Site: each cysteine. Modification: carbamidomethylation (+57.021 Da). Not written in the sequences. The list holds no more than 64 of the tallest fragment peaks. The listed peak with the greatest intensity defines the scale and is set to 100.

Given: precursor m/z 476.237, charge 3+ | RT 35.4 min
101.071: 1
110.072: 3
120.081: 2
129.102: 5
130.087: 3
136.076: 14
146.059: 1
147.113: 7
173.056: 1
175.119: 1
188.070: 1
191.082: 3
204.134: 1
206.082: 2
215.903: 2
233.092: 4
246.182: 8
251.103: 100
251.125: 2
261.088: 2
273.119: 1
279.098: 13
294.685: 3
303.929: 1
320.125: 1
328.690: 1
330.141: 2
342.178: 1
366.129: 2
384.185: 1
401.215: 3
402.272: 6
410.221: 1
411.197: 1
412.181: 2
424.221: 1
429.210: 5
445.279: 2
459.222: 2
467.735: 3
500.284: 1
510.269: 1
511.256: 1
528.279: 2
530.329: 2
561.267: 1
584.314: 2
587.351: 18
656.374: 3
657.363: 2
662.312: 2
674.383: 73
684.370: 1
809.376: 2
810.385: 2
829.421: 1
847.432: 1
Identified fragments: y1 +K at 147.113, y2 +G at 204.134, y5 +GAL at 445.279, y11 2+ at 584.314, b2 +DG at 173.056, y1-H2O at 129.102, y1-NH3 at 130.087, immonium Q at 101.071
Proposed peptide: DGSPREDPQGALGK - fairly high
Modifications: none
Formula: C58H95N19O23
Cleavages seen: 5 of 13
From protein: Epiplakin (Eppk1, Q8R0W0)
Organism: Mus musculus
Another precursor seems to contribute: DYSGQGVVK [z=2] - y2 at 246.182, b2 at 279.098, b3 at 366.129, y4 at 402.272, y5 at 530.329, y6 at 587.351, y7 at 674.383

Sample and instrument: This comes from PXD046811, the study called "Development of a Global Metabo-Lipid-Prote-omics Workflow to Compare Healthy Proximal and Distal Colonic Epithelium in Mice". The biological source of the sample is Mus musculus. Conditions of this sample: genotype: wild type; health: healthy. Enzymatic digestion was performed using trypsin. Instrument: Q Exactive HF-X (fragmentation by HCD).